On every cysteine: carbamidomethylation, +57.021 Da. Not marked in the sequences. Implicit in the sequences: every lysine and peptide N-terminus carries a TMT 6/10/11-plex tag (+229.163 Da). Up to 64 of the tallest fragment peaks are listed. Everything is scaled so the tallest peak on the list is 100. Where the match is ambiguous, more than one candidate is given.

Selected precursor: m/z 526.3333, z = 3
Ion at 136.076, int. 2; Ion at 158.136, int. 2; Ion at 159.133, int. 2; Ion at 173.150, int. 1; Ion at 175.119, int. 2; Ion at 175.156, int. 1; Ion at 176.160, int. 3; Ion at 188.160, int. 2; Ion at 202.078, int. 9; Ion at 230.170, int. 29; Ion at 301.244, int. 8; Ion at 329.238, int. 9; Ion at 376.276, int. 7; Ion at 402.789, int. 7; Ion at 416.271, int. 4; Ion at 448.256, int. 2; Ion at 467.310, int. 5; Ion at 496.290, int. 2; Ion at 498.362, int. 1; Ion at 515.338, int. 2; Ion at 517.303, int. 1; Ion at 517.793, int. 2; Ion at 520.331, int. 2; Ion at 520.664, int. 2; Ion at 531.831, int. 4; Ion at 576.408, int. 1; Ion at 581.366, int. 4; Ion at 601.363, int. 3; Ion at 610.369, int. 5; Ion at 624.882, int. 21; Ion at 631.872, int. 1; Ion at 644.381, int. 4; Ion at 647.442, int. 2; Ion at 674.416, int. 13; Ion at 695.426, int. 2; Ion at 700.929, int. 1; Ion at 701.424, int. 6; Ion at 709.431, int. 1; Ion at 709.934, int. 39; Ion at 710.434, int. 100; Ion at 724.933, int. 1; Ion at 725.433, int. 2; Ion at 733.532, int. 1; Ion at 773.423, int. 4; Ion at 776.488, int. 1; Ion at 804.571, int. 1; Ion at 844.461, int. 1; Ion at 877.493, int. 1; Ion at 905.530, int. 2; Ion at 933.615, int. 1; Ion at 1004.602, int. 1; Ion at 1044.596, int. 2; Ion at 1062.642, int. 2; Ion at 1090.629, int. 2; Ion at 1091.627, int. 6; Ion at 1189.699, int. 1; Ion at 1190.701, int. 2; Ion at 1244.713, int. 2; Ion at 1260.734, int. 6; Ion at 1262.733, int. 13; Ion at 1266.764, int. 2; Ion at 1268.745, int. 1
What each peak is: 230.170 (tag ion), 301.244 (a1), 329.238 (b1), 376.276 (y1), 402.789 (y3++), 416.271 (b2), 467.310 (y4++), 515.338 (b3), 520.331 (precursor-H2O+++), 520.664 (precursor-H2O+++ M+1), 531.831 (y5++), 581.366 (y6++), 601.363 (b7++), 624.882 (y7++), 644.381 (b4), 733.532 (y2), 773.423 (b5), 804.571 (y3), 844.461 (b6), 933.615 (y4)
Proposed peptides:
  VSVEEAKK [very high]
Modifications: only the fixed ones | Molecular formula: C62[13C]12H128N13[15N]3O20 | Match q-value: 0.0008

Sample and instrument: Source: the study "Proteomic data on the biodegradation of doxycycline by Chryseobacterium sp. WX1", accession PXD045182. Sample: Chryseobacterium sp. P567. The sample was digested using trypsin. These are HCD spectra acquired on Orbitrap Exploris 480.